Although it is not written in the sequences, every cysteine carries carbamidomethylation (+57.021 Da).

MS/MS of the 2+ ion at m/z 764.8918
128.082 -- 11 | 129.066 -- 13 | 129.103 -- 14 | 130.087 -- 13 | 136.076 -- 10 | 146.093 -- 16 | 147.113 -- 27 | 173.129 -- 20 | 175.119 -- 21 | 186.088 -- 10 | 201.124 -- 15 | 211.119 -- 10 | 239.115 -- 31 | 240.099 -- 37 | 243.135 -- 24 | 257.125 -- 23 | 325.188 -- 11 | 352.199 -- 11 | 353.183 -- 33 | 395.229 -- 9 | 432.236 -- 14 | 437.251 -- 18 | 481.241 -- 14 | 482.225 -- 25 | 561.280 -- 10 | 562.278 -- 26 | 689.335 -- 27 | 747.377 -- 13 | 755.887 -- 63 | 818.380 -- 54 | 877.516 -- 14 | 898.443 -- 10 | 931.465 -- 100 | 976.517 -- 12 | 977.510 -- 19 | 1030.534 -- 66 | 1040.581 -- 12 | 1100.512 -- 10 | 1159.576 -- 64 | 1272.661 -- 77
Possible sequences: {"QQLEVLEQEAWR": 0.99}
Modifications: none | Chemical formula: C67H105N19O22 | Precursor error: +0.6 ppm | Matched intensity: 69% | Protein: Centrosome-associated protein CEP250 (CEP250, Q9BV73) | Species: Homo sapiens | Neutral mass: 1527.769 Da | Order taken from the database: A10-W11
Peak labels: [(175.119, "y1"), (239.115, "b2-H2O"), (240.099, "b2-NH3"), (243.135, "int(LE)"), (257.125, "b2"), (352.199, "b3-H2O"), (353.183, "b3-NH3"), (432.236, "y3"), (481.241, "b4-H2O"), (482.225, "b4-NH3"), (561.280, "y4"), (689.335, "y5"), (755.887, "p-H2O²⁺"), (818.380, "y6"), (931.465, "y7"), (1030.534, "y8"), (1159.576, "y9"), (1272.661, "y10")]

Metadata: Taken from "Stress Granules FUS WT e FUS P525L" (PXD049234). In terms of species, the sample is from Homo sapiens. Sample conditions: material: stress granule immunoprecipitate; genotype: FUS P525L; treatment: anti-GFP pull-down (GFP-G3BP1); stress: sodium arsenite 0.5 mM. Protease: trypsin. Measured on Orbitrap Exploris 480 (HCD).